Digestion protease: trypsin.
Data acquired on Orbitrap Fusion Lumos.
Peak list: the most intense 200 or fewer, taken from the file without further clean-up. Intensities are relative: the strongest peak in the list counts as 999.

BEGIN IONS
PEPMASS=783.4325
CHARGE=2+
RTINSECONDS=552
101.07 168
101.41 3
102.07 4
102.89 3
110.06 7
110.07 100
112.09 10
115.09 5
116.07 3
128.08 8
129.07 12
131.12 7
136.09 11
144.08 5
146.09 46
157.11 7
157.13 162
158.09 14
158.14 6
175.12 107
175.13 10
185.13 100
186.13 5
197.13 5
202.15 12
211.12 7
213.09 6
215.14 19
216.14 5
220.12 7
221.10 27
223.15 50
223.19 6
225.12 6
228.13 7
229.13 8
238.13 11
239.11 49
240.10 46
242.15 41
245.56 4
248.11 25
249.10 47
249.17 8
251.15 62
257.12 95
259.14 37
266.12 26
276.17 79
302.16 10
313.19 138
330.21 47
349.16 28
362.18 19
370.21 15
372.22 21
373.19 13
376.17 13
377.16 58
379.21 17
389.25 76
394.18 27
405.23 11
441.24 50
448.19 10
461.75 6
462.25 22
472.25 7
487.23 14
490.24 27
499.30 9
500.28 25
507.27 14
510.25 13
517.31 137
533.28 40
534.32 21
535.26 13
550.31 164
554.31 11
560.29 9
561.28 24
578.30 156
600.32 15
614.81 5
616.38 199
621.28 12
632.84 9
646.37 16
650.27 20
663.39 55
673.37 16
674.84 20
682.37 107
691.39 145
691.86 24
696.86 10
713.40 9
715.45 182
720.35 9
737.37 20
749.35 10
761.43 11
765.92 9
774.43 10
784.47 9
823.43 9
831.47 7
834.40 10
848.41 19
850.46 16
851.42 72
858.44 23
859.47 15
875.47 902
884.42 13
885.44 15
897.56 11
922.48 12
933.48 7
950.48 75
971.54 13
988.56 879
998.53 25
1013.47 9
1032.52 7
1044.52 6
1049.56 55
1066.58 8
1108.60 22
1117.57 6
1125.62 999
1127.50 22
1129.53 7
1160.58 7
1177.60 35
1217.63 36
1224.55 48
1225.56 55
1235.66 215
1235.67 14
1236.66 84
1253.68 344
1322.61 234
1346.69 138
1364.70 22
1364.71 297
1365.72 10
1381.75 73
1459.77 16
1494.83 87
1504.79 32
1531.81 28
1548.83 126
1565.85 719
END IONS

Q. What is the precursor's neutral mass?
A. 1564.850 Da, from (m/z − 1.00728) × 2.

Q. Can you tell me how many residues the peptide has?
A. 13 amino acid residues.

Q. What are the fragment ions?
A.
y1 +R	175.12
y2 +T	276.17
y3 +L	389.25
y4 +Q	517.31
y5 +V	616.38
y6 +V	715.45
y7 +C[Carbamidomethyl]	875.47
y8 +L	988.56
y9 +H	1125.62
y10 +Q	1253.68
y11 +Q	1381.75
y12 +L	1494.83
b2 +AL	185.13
b3 +Q	313.19
b4 +Q	441.24
b5 +H	578.30
b6 +L	691.39
b7 +C[Carbamidomethyl]	851.42
b8 +V	950.48
b9 +V	1049.56
b10 +Q	1177.60
y1-NH3	158.09
y2-NH3	259.14
y3-NH3	372.22
y4-H2O	499.30
y4-NH3	500.28
y7-NH3	858.44
y8-NH3	971.54
y9-NH3	1108.60
y9-H2O(2+)	554.31
y10-H2O	1235.67
y11-NH3	1364.71
y11-H2O(2+)	682.37
b5-H2O	560.29
b5-NH3	561.28
b6-H2O	673.37
b7-NH3	834.40
b9-NH3	1032.52
b10-NH3	1160.58
a2	157.13
a5	550.31
a6	663.39
a7	823.43
a8	922.48
p-H2O(2+)	774.43
p	1565.85
internal LT-H2O	197.13
internal LT	215.14
internal HL-CO	223.15
internal VQ	228.13
internal QQ-CO	229.13
internal QH-CO	238.13
internal LQ	242.15
internal HL	251.15
internal QQ	257.12
internal QH	266.12
internal LQQ	370.21
internal LC[Carbamidomethyl]V	373.19
internal QHL	379.21
internal QQH	394.18
internal C[Carbamidomethyl]VVQ	487.23
internal LQQH	507.27
internal HLC[Carbamidomethyl]V	510.25
Q immonium	101.07
H immonium	110.07
R-NH3 immonium	112.09
Q immonium isotope	102.07
a2 isotope	158.14
b2 isotope	186.13
internal LT isotope	216.14
y11-NH3 isotope	1365.72

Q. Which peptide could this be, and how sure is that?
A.
#1 ALQQHLC[Carbamidomethyl]VVQLTR [confident]

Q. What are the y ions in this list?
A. y1, y2, y3, y4, y5, y6, y7, y8, y9, y10, y11 and y12.

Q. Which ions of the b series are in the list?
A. b2, b3, b4, b5, b6, b7, b8, b9 and b10.

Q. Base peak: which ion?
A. m/z 1125.62 is due to y9, that is, the last 9 residues (HLCVVQLTR), charge 1+.

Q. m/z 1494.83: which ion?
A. The ion at m/z 1494.83 is y12, corresponding to the last 12 residues (LQQHLCVVQLTR), charge 1+.